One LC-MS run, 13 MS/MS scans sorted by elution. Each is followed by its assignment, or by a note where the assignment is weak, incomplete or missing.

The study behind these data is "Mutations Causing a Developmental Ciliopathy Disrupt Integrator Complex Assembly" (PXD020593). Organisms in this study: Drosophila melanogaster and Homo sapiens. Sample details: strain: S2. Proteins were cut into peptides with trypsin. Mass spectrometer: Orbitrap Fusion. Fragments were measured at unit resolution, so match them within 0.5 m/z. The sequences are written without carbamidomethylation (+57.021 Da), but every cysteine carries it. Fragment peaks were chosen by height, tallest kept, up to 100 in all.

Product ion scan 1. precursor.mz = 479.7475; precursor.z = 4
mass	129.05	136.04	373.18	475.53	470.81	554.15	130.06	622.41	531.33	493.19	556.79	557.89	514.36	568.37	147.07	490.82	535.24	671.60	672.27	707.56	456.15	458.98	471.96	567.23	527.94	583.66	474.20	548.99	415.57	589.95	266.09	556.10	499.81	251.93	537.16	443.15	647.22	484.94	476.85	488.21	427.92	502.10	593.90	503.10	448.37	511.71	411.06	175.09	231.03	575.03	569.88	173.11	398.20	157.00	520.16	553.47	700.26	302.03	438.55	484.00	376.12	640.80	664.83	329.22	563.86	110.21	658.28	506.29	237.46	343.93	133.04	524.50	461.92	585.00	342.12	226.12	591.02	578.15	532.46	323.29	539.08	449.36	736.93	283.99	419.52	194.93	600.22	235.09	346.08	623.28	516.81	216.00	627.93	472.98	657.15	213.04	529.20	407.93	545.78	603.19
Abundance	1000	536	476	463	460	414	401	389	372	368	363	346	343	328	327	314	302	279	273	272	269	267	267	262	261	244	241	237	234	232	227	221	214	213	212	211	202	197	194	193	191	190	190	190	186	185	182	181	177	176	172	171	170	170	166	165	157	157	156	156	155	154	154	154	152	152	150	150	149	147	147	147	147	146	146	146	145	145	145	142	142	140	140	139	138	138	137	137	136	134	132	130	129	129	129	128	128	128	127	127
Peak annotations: no assignments
What it could be: unknown

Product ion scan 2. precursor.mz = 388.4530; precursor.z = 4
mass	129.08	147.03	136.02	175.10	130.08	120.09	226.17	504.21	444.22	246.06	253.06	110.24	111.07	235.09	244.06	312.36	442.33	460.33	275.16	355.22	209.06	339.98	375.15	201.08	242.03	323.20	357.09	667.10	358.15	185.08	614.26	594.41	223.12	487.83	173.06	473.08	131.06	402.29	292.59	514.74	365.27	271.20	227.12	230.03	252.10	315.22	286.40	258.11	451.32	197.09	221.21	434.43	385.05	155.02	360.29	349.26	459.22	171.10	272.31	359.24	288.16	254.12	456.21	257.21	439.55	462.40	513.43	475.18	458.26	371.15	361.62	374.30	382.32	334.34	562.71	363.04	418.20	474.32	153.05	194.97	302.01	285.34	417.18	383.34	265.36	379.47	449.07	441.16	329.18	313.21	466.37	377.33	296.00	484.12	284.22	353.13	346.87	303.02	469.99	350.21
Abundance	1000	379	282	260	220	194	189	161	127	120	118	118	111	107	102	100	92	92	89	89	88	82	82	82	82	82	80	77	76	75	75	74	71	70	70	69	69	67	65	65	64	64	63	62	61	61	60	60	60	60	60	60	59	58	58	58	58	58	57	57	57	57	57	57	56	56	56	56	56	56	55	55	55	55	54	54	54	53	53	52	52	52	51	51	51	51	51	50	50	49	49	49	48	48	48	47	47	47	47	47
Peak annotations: no assignments
What it could be: unknown

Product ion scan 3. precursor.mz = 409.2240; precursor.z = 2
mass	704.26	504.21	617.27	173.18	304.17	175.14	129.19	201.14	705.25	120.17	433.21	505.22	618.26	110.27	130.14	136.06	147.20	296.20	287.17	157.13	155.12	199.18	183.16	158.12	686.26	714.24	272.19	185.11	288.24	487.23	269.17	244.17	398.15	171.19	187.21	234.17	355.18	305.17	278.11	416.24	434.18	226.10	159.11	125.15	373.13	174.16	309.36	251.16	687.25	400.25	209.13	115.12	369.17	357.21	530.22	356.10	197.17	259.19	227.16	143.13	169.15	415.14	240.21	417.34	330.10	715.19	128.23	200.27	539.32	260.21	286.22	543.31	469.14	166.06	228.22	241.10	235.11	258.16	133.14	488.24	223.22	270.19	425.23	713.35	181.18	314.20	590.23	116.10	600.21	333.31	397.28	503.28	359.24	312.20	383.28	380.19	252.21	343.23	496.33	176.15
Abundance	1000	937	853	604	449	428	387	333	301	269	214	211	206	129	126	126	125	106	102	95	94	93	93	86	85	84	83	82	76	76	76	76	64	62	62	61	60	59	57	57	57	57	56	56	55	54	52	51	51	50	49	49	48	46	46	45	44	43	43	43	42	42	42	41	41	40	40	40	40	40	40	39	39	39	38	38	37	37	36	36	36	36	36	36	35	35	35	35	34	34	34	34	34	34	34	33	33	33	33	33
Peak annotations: y(1) +R at 175.14, y(2) +E at 304.17, y(5) +SLL at 617.27, b(2) +EA at 201.14, y(1)-H2O at 157.13, y(2)-NH3 at 287.17, b(2)-H2O at 183.16, b(5)-H2O at 496.33, a(2) at 173.18, y(5) isotope at 618.26
What it could be: {"EASLLER": "80%"}

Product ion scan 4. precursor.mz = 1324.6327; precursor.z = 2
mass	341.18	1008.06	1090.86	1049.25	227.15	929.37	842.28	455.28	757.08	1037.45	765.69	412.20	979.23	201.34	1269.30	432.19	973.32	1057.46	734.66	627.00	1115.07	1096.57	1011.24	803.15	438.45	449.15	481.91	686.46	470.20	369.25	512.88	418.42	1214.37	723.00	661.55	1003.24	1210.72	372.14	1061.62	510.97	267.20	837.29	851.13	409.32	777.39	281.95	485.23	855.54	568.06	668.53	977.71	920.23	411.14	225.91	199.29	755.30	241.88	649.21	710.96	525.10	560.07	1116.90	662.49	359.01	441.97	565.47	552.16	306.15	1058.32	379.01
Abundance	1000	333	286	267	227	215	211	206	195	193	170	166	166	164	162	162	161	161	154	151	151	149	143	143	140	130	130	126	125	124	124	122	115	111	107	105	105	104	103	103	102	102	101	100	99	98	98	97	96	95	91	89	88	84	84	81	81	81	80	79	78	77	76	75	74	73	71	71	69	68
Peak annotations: no assignments
What it could be: unidentified

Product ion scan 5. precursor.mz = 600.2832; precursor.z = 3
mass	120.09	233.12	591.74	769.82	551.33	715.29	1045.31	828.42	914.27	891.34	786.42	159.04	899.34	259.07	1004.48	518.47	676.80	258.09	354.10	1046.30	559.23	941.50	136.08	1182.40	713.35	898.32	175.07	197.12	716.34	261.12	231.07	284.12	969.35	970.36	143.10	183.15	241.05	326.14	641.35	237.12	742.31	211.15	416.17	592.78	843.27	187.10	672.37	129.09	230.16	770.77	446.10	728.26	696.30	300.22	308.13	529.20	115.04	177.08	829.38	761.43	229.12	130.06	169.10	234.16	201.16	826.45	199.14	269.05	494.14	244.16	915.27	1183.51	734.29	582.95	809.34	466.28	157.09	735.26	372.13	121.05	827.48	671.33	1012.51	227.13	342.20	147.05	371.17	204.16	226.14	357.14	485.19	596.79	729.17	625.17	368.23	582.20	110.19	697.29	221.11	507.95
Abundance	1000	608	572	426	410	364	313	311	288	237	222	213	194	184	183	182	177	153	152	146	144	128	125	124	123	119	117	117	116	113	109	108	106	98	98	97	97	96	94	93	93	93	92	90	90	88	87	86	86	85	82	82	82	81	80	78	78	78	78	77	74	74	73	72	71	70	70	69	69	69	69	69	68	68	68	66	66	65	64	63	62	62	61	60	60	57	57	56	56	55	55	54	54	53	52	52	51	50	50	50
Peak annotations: y(3) +YRF at 485.19, y(4) 2+ +N at 300.22, y(5) +E at 728.26, y(6) +D at 843.27, y(7) +A at 914.27, y(8) +M at 1045.31, y(9) +H at 1182.40, y(9) 2+ at 591.74, y(10) 2+ +V at 641.35, y(11) 2+ +A at 676.80, y(12) 2+ +W at 769.82, y(13) 2+ +L at 826.45, y(13) 3+ at 551.33, b(2) +FL at 261.12, y(4)-NH3 at 582.20, a(2) at 233.12, Imm-F at 120.09, Imm-Y at 136.08, Imm-W at 159.04, y(7) isotope at 915.27, y(8) isotope at 1046.30, y(9) isotope at 1183.51
What it could be: {"FLWAVHMADENYRF": "99%"}

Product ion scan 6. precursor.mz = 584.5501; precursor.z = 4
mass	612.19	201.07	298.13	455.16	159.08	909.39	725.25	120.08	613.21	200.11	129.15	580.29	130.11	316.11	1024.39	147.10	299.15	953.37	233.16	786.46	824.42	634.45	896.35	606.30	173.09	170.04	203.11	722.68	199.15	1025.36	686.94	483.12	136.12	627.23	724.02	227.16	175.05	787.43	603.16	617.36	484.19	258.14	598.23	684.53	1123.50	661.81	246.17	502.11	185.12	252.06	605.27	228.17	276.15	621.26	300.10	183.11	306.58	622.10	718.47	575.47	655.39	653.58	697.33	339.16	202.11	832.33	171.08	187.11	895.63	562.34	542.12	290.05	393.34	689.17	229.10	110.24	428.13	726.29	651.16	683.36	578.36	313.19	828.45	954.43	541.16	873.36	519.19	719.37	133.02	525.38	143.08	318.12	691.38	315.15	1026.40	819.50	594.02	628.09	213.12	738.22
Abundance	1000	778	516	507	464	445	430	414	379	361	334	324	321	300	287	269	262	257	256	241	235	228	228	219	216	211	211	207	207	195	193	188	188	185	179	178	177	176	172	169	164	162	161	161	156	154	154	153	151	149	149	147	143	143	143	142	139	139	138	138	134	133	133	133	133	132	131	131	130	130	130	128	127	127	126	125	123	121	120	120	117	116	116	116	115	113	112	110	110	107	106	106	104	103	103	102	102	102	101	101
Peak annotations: no assignments
What it could be: no peptide assigned

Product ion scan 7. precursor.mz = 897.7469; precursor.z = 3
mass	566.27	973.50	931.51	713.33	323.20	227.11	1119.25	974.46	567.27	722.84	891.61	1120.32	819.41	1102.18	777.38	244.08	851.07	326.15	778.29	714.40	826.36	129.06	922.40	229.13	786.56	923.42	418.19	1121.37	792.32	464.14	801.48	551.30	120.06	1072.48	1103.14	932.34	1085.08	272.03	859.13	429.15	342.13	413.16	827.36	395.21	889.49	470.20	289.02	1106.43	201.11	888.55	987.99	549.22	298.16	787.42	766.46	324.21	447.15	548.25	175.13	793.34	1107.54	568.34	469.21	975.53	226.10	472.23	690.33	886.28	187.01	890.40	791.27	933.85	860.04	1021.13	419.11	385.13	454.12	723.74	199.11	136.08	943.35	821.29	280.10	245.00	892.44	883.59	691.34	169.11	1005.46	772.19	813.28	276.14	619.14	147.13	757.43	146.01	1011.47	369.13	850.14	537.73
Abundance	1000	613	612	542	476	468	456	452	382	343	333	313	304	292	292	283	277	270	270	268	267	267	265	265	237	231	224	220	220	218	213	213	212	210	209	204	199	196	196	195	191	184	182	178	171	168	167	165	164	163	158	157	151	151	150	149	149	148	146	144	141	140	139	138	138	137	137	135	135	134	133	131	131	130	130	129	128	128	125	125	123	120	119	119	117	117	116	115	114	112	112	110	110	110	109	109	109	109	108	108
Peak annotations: y(1) +R at 175.13, y(3) +GW at 418.19, y(7) at 943.35, y(8) +Y at 1106.43, y(15) 2+ at 931.51, y(16) 2+ +L at 987.99, y(18) 2+ +PM at 1102.18, b(2) +QC at 289.02, b(4)-NH3 or y(7) 2+ at 472.23, precursor-H2O 3+ at 891.61, Imm-Y at 136.08, y(8) isotope at 1107.54
What it could be: {"QCLSPMLPVTAQCVYCHLDGWR": "55%"}

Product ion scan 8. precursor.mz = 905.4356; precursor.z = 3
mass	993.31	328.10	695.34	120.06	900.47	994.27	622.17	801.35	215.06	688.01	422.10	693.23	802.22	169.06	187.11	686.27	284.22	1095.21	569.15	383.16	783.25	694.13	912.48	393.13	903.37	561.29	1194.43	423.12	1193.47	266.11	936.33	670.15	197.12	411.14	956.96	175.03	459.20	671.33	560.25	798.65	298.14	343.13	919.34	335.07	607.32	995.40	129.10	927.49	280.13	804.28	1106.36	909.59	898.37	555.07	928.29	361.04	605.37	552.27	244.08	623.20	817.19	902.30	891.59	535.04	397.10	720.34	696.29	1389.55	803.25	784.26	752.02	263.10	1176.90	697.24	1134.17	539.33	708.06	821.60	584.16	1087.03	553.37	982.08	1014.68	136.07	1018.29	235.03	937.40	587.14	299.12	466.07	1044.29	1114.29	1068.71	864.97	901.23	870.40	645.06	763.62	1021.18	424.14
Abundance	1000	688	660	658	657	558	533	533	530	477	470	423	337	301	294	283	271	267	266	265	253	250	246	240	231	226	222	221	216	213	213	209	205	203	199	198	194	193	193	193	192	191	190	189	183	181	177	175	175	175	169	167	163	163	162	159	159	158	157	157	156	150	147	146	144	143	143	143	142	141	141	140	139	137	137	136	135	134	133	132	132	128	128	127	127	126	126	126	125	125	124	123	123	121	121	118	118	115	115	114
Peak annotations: no assignments
What it could be: none found

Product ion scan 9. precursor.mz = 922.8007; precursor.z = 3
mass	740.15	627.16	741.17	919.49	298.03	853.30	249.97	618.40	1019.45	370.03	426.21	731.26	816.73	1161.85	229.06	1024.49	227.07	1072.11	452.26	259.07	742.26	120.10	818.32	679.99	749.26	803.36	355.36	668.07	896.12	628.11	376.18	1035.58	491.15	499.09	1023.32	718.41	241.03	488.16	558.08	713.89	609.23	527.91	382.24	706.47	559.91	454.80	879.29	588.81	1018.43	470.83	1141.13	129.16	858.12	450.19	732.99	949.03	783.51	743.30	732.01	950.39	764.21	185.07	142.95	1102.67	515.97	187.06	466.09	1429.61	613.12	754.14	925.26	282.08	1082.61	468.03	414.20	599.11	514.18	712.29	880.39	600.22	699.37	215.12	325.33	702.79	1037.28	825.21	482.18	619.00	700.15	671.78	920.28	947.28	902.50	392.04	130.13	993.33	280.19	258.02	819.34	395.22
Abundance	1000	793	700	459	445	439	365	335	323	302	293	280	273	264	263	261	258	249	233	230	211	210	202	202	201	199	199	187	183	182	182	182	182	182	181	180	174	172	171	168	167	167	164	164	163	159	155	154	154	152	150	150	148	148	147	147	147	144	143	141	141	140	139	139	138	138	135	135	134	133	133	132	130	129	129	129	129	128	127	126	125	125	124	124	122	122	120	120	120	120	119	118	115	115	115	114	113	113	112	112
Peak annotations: y(5) at 618.40, y(6) +I at 731.26, y(7) +S at 818.32, y(8) +T at 919.49, y(9) +V at 1018.43, b(2) +[Gln->pyro-Glu]-QE at 241.03, b(3) +E at 370.03, b(4) +E at 499.09, b(4) 2+ at 249.97, b(5) +Q at 627.16, b(6) +I at 740.15, b(7) +L at 853.30, b(9) +AV at 1023.32, b(13) 2+ at 718.41, y(2)-H2O at 258.02, y(2)-NH3 at 259.07, a(5) at 599.11, b(5) isotope at 628.11, y(7) isotope at 819.34
What it could be: {"[Gln->pyro-Glu]-QEEEQILAVESVPEALVTSINVEEK": "99%"}

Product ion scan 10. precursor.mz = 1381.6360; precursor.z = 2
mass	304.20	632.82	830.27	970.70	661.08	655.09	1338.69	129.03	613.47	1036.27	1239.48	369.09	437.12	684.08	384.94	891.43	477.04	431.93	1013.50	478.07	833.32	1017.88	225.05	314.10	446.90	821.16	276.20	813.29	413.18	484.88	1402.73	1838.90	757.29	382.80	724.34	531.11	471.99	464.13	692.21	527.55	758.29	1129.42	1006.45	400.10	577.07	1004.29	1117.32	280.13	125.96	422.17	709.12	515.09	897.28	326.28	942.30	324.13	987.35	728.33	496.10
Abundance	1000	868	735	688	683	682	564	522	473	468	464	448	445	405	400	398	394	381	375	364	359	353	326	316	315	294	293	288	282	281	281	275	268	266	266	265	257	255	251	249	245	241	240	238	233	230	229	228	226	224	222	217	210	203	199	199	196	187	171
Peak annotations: no assignments
What it could be: unknown

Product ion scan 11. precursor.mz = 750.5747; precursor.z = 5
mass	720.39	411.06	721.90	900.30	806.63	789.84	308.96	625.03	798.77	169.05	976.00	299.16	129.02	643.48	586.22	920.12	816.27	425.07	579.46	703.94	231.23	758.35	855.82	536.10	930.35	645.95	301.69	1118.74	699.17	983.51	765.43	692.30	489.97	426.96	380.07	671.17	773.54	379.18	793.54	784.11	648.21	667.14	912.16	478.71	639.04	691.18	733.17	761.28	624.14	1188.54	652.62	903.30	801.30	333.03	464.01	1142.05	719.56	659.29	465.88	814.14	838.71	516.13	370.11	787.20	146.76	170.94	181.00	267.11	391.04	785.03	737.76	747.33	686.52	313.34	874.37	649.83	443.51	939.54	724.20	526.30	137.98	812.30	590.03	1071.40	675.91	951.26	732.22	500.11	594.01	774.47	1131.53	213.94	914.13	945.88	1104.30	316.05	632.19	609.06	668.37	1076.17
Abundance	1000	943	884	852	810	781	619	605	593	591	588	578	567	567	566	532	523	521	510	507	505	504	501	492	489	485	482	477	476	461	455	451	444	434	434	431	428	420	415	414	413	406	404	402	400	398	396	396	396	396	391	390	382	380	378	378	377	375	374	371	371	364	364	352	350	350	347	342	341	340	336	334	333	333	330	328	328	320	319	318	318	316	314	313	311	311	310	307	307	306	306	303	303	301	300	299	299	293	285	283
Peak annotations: no assignments
What it could be: no reliable match

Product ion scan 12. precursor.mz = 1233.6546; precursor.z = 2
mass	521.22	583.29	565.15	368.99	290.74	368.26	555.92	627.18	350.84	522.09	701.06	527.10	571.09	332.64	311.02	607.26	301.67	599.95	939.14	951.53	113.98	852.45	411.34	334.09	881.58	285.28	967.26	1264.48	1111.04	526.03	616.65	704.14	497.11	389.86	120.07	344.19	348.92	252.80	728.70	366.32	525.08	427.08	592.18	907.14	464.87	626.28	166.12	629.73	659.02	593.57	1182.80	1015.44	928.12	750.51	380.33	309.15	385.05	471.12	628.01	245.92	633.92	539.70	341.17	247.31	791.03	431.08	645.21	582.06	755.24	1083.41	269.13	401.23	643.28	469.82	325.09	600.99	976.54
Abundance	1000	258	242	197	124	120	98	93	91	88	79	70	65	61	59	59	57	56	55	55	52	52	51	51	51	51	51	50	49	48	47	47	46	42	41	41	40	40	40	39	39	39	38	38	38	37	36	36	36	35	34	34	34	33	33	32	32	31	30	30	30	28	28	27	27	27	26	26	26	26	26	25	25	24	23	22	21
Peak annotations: no assignments
What it could be: no confident match

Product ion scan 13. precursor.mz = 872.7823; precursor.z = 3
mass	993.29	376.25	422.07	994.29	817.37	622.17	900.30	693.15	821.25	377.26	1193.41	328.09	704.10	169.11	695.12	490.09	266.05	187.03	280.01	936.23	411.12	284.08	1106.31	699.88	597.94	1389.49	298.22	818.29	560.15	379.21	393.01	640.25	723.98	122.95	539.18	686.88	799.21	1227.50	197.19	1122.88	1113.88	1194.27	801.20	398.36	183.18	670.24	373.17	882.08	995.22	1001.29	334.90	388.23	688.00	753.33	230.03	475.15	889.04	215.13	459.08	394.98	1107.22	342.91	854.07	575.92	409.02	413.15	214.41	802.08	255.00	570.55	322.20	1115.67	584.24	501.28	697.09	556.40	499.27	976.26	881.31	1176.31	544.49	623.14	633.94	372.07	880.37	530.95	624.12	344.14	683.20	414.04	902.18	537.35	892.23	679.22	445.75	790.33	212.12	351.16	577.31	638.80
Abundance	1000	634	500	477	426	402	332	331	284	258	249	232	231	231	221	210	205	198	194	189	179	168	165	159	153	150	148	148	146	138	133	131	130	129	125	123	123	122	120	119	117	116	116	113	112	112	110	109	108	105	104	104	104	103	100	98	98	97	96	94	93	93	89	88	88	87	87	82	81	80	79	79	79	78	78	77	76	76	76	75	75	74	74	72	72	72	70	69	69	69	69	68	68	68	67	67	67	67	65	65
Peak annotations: no assignments
What it could be: unidentified